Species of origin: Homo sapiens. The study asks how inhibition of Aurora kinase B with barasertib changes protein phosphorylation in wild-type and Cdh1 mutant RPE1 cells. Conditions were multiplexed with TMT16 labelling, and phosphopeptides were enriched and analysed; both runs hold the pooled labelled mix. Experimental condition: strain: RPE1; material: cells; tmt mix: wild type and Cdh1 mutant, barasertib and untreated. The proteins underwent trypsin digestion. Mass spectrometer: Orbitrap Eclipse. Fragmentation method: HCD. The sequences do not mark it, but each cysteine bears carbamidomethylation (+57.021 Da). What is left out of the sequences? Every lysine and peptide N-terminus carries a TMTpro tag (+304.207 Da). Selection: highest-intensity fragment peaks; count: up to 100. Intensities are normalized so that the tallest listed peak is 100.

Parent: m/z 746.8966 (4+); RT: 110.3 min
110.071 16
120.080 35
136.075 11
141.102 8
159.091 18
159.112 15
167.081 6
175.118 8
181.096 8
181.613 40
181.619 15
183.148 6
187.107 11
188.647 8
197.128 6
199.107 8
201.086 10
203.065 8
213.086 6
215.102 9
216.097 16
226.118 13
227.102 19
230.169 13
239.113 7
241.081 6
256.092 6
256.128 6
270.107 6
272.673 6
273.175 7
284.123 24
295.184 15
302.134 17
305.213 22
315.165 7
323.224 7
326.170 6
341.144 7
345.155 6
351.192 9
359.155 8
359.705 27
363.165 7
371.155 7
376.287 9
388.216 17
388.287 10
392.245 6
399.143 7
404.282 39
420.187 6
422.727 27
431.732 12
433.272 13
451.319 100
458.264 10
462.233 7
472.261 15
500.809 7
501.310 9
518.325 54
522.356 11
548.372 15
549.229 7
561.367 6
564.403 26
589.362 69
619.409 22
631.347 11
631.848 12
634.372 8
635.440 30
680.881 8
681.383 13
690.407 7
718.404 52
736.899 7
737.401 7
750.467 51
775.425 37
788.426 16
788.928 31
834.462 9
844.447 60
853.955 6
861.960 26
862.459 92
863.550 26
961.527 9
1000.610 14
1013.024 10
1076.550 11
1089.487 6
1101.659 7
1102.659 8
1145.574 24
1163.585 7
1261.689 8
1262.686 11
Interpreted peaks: 451.32: y1+ | 564.40: y2+ | 635.44: y3+ | 750.47: y4+ | 863.55: y5+ | 1000.61: y6+ | 500.81: y6++ | 1101.66: y7+ | 1261.69: y8+ | 631.35: y8++ | 680.88: y9++ | 788.43: y11++ | 861.96: y12++ | 404.28: b1+ | 518.33: b2+ | 589.36: b3+ | 718.40: b4+ | 775.43: b5+ | 862.46: b6+ | 961.53: b7+ | 1076.55: b8+ | 1163.59: b9+ | 844.45: b6-H2O+ | 1145.57: b9-H2O+ | 376.29: a1+ | 561.37: a3+ | 690.41: a4+ | 834.46: a6+ | 159.11: int SV-CO | 187.11: int SV | 201.09: int AE | 203.07: int DS | 215.10: int VD | 216.10: int SQ | 239.11: int TH | 284.12: int SVD-H2O | 302.13: int SVD | 315.17: int SQV | 345.16: int FSQ-H2O | 359.16: int GSVD | 363.17: int FSQ | 399.14: int CTH | 462.23: int VFSQ | 110.07: imm. H | 120.08: imm. F | 305.21: tag ion | 631.85: y8++ M+1 | 788.93: y11++ M+1 | 1102.66: y7+ M+1 | 1262.69: y8+ M+1
Best match: VNAEGSVDSVFSQVCTHLDALK
Match confidence: 99%
PTMs: only the fixed ones
Formula: C117[13C]14H212N30[15N]4O42S
Mass error: +0.1 ppm
Matched intensity: 67%
Bonds covered: 20 of 21
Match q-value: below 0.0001
Source protein: Adenylate kinase isoenzyme 1 (AK1, P00568)
Location: 173-194
Measured neutral mass: 2983.557 Da
Residues the ladder does not order: S12-Q13